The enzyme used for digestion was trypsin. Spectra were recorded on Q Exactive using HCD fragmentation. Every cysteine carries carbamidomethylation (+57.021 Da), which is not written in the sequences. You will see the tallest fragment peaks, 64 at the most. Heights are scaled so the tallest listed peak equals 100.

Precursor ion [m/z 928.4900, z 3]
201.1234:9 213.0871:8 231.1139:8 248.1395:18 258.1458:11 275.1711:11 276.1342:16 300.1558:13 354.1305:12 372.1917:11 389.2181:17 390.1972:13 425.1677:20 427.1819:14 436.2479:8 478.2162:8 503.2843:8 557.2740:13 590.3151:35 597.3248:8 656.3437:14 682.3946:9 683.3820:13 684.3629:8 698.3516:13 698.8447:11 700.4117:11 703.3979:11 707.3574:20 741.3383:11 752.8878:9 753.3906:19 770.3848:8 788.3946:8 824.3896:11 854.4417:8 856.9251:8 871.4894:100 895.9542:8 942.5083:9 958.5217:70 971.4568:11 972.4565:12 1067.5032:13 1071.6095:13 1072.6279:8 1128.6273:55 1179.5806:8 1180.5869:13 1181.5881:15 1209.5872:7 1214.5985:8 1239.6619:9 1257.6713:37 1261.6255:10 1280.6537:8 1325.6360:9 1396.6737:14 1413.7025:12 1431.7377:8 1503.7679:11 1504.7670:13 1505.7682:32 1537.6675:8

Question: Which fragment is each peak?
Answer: {"y2": 275.17, "y3": 390.20, "y4": 503.28, "y5": 590.32, "y6": 703.40, "y8": 871.49, "y8^2+": 436.25, "y9": 958.52, "y10": 1071.61, "y11": 1128.63, "y12": 1257.67, "b2": 276.13, "b3": 389.22, "b7": 788.39, "b13": 1413.70, "b13^2+": 707.36, "b16^2+": 856.93, "y2-NH3": 258.15, "y12-H2O": 1239.66, "b3-NH3": 372.19, "b5-NH3": 557.27, "b6-NH3": 656.34, "b7-H2O": 770.38, "b12-NH3": 1325.64, "b13-NH3": 1396.67, "b13-H2O^2+": 698.35, "b13-NH3^2+": 698.84, "a2": 248.14, "int. LS": 201.12, "int. PD": 213.09, "int. DAI": 300.16, "int. PDVD": 427.18, "int. PAISID": 597.32}

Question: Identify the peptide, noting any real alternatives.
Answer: QFLGQVDKPDVDAIEGLSPAISIDQK
Chance of being right: 0.99

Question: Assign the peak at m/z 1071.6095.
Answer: Peak m/z 1071.6095 -> y10: the last 10 residues (LSPAISIDQK), charge 1+.

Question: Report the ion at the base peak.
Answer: Peak at m/z 871.4894, assigned y8: the last 8 residues (PAISIDQK), charge 1+.